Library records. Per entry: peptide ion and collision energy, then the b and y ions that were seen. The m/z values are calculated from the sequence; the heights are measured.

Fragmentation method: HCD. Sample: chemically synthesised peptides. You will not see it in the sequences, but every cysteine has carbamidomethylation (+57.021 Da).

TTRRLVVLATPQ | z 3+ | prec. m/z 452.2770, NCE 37
(147.08, 50) y1
(244.13, 100) y2
(258.16, 7) b4(2+)
(314.70, 6) b5(2+)
(359.20, 1) b3
(364.23, 12) b6(2+)
(413.77, 40) b7(2+)
(470.31, 89) b8(2+)
(505.83, 85) b9(2+)
(556.35, 33) b10(2+)
(727.46, 2) b6
(826.53, 5) b7
(939.61, 5) b8
(1010.65, 5) b9

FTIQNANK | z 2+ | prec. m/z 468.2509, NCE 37
(147.11, 27) y1
(249.12, 57) b2
(261.16, 83) y2
(332.19, 57) y3
(344.19, 13) y6(2+)
(446.24, 100) y4
(574.29, 78) y5
(604.31, 1) b5
(687.38, 83) y6
(788.43, 39) y7

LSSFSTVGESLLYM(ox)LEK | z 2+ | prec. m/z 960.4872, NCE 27
(147.11, 6) y1
(201.12, 8) b2
(276.16, 6) y2
(288.16, 8) b3
(435.22, 5) b4
(522.26, 6) b5
(536.27, 18) y4
(623.30, 4) b6
(699.34, 26) y5
(699.86, 1) y12(2+)
(722.37, 5) b7
(743.38, 3) y13(2+)
(779.39, 2) b8
(812.42, 17) y6
(816.91, 1) y14(2+)
(860.43, 1) y15(2+)
(908.44, 2) b9
(925.51, 9) y7
(995.47, 2) b10
(1012.54, 25) y8
(1141.58, 15) y9
(1198.60, 100) y10
(1297.67, 24) y11
(1398.72, 17) y12
(1485.75, 20) y13
(1632.82, 2) y14
(1719.85, 1) y15

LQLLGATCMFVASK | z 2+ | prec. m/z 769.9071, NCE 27
(147.11, 5) y1
(234.14, 7) y2
(242.15, 100) b2
(305.18, 13) y3
(355.23, 71) b3
(404.25, 6) y4
(468.32, 10) b4
(525.34, 2) b5
(551.32, 6) y5
(592.79, 3) y11(2+)
(596.38, 3) b6
(649.34, 5) y12(2+)
(682.36, 2) y6
(697.42, 2) b7
(713.37, 2) y13(2+)
(842.39, 11) y7
(943.44, 23) y8
(1014.47, 14) y9
(1071.50, 93) y10
(1184.58, 50) y11
(1234.63, 1) b11
(1297.66, 49) y12

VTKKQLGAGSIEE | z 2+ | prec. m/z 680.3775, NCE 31
(148.06, 100) y1
(201.12, 72) b2
(277.10, 67) y2
(390.19, 20) y3
(485.79, 48) b10(2+)
(542.33, 41) b11(2+)
(580.32, 26) y11(2+)
(585.37, 30) b5
(606.85, 74) b12(2+)
(630.84, 33) y12(2+)
(662.30, 28) y7
(698.46, 37) b6
(826.51, 37) b8
(883.54, 41) b9
(970.57, 54) b10
(1031.54, 20) y10
(1083.65, 35) b11

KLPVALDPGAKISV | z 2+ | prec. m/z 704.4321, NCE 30
(118.09, 2) y1
(205.12, 11) y2
(242.19, 22) b2
(318.20, 4) y3
(339.24, 2) b3
(438.31, 6) b4
(446.30, 8) y4
(481.79, 12) b10(2+)
(509.34, 5) b5
(545.83, 4) b11(2+)
(583.84, 60) y12(2+)
(602.38, 22) b12(2+)
(622.43, 6) b6
(640.38, 6) y13(2+)
(645.89, 8) b13(2+)
(671.41, 100) y7
(737.46, 46) b7
(786.44, 15) y8
(891.53, 4) b9
(899.52, 12) y9
(962.57, 35) b10
(970.56, 21) y10
(1069.63, 5) y11
(1090.66, 6) b11
(1166.68, 47) y12
(1279.76, 2) y13

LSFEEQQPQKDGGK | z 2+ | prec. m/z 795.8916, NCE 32
(147.11, 5) y1
(201.12, 7) b2
(204.13, 5) y2
(261.16, 25) y3
(348.19, 2) b3
(376.18, 18) y4
(477.23, 8) b4
(493.26, 1) y9(2+)
(504.28, 15) y5
(557.78, 6) y10(2+)
(606.28, 7) b5
(622.30, 10) y11(2+)
(632.34, 3) y6
(695.83, 28) y12(2+)
(729.39, 100) y7
(734.34, 8) b6
(739.35, 26) y13(2+)
(857.45, 8) y8
(862.39, 10) b7
(985.51, 11) y9
(1114.55, 18) y10
(1243.59, 10) y11
(1330.63, 7) b11
(1387.65, 1) b12
(1390.66, 4) y12
(1444.67, 1) b13

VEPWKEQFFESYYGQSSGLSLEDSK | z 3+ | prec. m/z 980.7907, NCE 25
(147.11, 4) y1
(229.12, 44) b2
(234.14, 17) y2
(349.17, 20) y3
(468.24, 3) y9(2+)
(478.21, 25) y4
(512.25, 4) b4
(575.78, 5) y11(2+)
(591.30, 14) y5
(596.30, 4) b9(2+)
(604.29, 4) y12(2+)
(660.82, 5) b10(2+)
(678.33, 44) y6
(685.83, 23) y13(2+)
(704.33, 11) b11(2+)
(767.36, 6) y14(2+)
(769.39, 2) b6
(785.86, 9) b12(2+)
(791.41, 10) y7
(810.87, 3) y15(2+)
(848.44, 42) y8
(867.40, 10) b13(2+)
(875.39, 3) y16(2+)
(895.91, 6) b14(2+)
(897.45, 5) b7
(935.47, 47) y9
(948.93, 2) y17(2+)
(959.94, 6) b15(2+)
(1003.45, 6) b16(2+)
(1022.50, 72) y10
(1044.51, 10) b8
(1046.97, 2) b17(2+)
(1075.48, 3) b18(2+)
(1132.02, 6) b19(2+)
(1150.56, 16) y11
(1175.54, 2) b20(2+)
(1191.58, 9) b9
(1207.58, 100) y12
(1215.06, 3) y21(2+)
(1296.60, 4) b22(2+)
(1320.63, 9) b10
(1356.63, 32) y23(2+)
(1370.64, 45) y13
(1407.66, 11) b11
(1533.71, 6) y14
(1570.72, 10) b12
(1620.74, 6) y15
(1733.78, 2) b13

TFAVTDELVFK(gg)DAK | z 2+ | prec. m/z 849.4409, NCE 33
(147.11, 7) y1
(218.15, 10) y2
(249.12, 96) b2
(320.16, 100) b3
(333.18, 12) y3
(419.23, 8) b4
(575.31, 28) y4
(722.38, 52) y5
(764.35, 2) b7
(821.45, 33) y6
(877.43, 3) b8
(934.54, 20) y7
(1063.58, 16) y8
(1178.61, 23) y9
(1279.65, 46) y10
(1378.72, 14) y11
(1449.76, 10) y12

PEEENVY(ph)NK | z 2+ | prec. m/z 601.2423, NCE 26
(147.11, 15) y1
(227.10, 100) b2
(261.16, 27) y2
(356.15, 43) b3
(485.19, 36) b4
(504.19, 84) y3
(599.23, 25) b5
(603.25, 27) y4
(698.30, 40) b6
(717.30, 51) y5
(846.34, 36) y6
(941.33, 20) b7
(975.38, 97) y7
(1055.37, 12) b8
(1104.42, 43) y8

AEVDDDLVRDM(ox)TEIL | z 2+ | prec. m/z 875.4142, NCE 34
(132.10, 7) y1
(201.09, 100) b2
(245.19, 18) y2
(300.16, 12) b3
(415.18, 17) b4
(530.21, 6) b5
(645.24, 5) b6
(758.32, 5) b7
(893.44, 10) y7
(992.51, 6) y8
(1013.49, 8) b9
(1105.59, 4) y9
(1128.52, 8) b10
(1220.62, 4) y10
(1275.55, 4) b11
(1335.65, 3) y11
(1376.60, 3) b12
(1450.67, 7) y12
(1505.64, 18) b13
(1549.74, 2) y13

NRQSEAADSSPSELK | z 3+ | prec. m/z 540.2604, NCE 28
(147.11, 7) y1
(260.20, 9) y2
(271.15, 6) b2
(287.17, 24) y5(2+)
(308.15, 14) b5(2+)
(330.68, 7) y6(2+)
(343.66, 33) b6(2+)
(374.20, 3) y7(2+)
(379.18, 17) b7(2+)
(389.24, 3) y3
(399.21, 7) b3
(431.71, 1) y8(2+)
(436.70, 17) b8(2+)
(476.27, 6) y4
(480.21, 12) b9(2+)
(486.24, 12) b4
(502.75, 2) y10(2+)
(573.32, 100) y5
(615.28, 77) b5
(660.36, 42) y6
(680.29, 1) b13(2+)
(686.32, 93) b6
(747.39, 61) y7
(757.36, 35) b7
(862.42, 79) y8
(872.39, 19) b8
(933.45, 25) y9
(959.42, 4) b9
(1004.49, 8) y10
(1046.45, 5) b10